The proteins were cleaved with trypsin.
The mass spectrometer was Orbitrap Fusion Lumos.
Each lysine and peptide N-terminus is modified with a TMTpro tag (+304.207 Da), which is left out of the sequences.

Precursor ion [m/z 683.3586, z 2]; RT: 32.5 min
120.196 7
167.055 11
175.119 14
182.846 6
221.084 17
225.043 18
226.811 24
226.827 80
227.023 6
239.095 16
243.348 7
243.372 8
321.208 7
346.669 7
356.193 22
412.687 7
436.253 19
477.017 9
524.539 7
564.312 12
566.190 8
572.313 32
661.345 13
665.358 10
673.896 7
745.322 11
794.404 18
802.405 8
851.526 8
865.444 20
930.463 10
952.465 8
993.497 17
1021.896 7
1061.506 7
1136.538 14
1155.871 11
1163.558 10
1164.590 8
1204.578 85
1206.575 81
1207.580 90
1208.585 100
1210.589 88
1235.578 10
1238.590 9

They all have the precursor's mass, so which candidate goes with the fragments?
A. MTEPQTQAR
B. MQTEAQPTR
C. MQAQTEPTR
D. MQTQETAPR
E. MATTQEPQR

The answer is B, MQTEAQPTR. b and y ions that find a matching peak: 3 for A, 10 for B, 6 for C, 6 for D and 3 for E.

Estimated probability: 0.99
Matched peaks:
mz,ion
175.12,y1
356.19,y3-NH3
436.25,b1
564.31,b2
572.31,y5
665.36,b3
794.40,b4
802.41,y7
865.44,b5
930.46,y8
993.50,b6